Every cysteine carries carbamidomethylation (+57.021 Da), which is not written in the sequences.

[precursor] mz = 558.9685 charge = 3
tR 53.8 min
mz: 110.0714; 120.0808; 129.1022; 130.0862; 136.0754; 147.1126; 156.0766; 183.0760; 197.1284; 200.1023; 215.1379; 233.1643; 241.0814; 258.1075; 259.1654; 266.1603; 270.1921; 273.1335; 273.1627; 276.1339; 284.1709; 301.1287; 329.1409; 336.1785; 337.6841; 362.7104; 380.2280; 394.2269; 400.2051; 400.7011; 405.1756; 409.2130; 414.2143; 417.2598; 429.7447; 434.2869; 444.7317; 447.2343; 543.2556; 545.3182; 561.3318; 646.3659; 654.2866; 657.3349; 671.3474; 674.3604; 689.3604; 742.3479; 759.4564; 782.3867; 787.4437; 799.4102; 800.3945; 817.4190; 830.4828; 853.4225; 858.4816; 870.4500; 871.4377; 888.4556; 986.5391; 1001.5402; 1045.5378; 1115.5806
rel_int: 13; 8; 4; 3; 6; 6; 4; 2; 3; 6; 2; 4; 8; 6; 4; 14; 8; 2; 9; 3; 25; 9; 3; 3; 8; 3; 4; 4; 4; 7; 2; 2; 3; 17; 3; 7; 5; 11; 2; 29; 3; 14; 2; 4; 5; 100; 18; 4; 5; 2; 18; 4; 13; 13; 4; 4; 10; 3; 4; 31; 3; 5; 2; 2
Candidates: {"RIFQEIAQELYHK": "confident, 99%"}
Error: -3.1 ppm; Backbone bonds with an ion: 11 of 12; Source protein: Immunoglobulin superfamily member 6 (IGSF6, O95976); Location: 201-213; Taxon: Homo sapiens; Observed mass: 1673.884 Da
Assignments: 110.0714 (Imm-H) | 120.0808 (Imm-F) | 129.1022 (y1-H2O) | 130.0862 (y1-NH3) | 136.0754 (Imm-Y) | 147.1126 (y1) | 200.1023 (int AQ) | 258.1075 (int QE) | 266.1603 (y2-H2O) | 270.1921 (b2) | 273.1335 (int YH-CO) | 273.1627 (b4++) | 276.1339 (int FQ) | 284.1709 (y2) | 301.1287 (int YH) | 336.1785 (y5-H2O++) | 337.6841 (b5++) | 394.2269 (b6++) | 400.2051 (y6-H2O++) | 400.7011 (y6-NH3++) | 405.1756 (int FQE) | 409.2130 (y6++) | 414.2143 (int LYH) | 417.2598 (b3) | 429.7447 (b7++) | 444.7317 (y7++) | 447.2343 (y3) | 543.2556 (int ELYH) | 545.3182 (b4) | 646.3659 (a5) | 657.3349 (b5-NH3) | 671.3474 (y5-H2O) | 674.3604 (b5) | 689.3604 (y5) | 787.4437 (b6) | 799.4102 (y6-H2O) | 800.3945 (y6-NH3) | 817.4190 (y6) | 830.4828 (a7) | 858.4816 (b7) | 870.4500 (y7-H2O) | 888.4556 (y7) | 986.5391 (b8) | 1001.5402 (y8) | 1115.5806 (b9)

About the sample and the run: In terms of species, the sample is from Homo sapiens. enzyme=trypsin. Spectra were acquired by HCD fragmentation.